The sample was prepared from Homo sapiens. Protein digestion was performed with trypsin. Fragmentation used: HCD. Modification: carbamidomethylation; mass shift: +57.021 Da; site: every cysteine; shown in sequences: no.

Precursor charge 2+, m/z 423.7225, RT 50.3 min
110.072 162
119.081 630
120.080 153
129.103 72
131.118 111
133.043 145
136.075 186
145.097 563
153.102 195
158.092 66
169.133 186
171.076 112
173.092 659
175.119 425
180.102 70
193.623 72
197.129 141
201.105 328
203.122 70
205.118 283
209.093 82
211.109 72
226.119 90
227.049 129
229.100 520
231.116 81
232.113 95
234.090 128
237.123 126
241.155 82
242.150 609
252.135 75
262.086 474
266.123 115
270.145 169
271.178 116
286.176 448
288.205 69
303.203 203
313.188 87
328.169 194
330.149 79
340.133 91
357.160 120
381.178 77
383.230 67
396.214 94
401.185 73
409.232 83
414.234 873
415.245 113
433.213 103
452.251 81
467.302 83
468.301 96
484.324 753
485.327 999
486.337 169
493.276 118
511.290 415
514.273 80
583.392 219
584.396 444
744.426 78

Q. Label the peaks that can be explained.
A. y2 = 205.118, y4 = 433.213, b2 = 173.092, b3 = 286.176, b4 = 414.234, b5 = 511.290, b5-18 = 493.276, a2 = 145.097, int(ALQ) = 313.188, int(PMV) = 328.169, int(QPM) = 357.160

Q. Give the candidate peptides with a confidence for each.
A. TALQPMVS, probable

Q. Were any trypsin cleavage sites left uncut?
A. No missed sites.